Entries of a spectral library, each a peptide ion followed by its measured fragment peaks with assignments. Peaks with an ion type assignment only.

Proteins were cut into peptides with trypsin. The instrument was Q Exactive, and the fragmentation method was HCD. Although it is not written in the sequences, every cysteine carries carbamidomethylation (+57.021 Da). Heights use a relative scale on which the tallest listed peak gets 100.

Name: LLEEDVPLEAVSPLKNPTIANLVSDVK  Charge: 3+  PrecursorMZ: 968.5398
199.18 71 a2
211.14 13 int(PL)
215.14 9 int(TI)
227.18 48 b2
241.08 11 int(EE-H2O)
243.13 18 int(LE)
246.18 19 y2
259.09 8 int(EE)
339.24 9 int(PLK)
340.19 23 int(PLE)
344.14 7 int(EDV)
356.11 24 int(EED-H2O)
356.22 13 b3
372.18 7 int(LEE)
374.12 19 int(EED)
411.22 30 int(PLEA)
448.24 21 y4
473.19 6 int(EEDV)
485.26 5 b4
487.20 11 int(LEED)
510.29 19 int(PLEAV)
547.31 9 y5
597.32 13 int(PLEAVS)
600.29 16 b5
699.36 6 b6
774.44 8 y7
845.47 15 y8
848.49 9 y16++
958.56 6 y9
1094.62 8 y21-NH3++
1103.13 62 y21++
1103.63 100 y21++ 13C
1152.66 6 y22++
1153.17 12 y22++ 13C
1156.66 28 y11
1210.18 7 y23++
1210.68 16 y23++ 13C
1270.70 16 y12
1274.70 9 y24++
1275.20 17 y24++ 13C
1339.22 14 y25++
1339.72 27 y25++ 13C
1608.93 20 y15
1609.93 21 y15 13C
1695.96 14 y16
1696.97 17 y16 13C
Estimated confidence: 0.99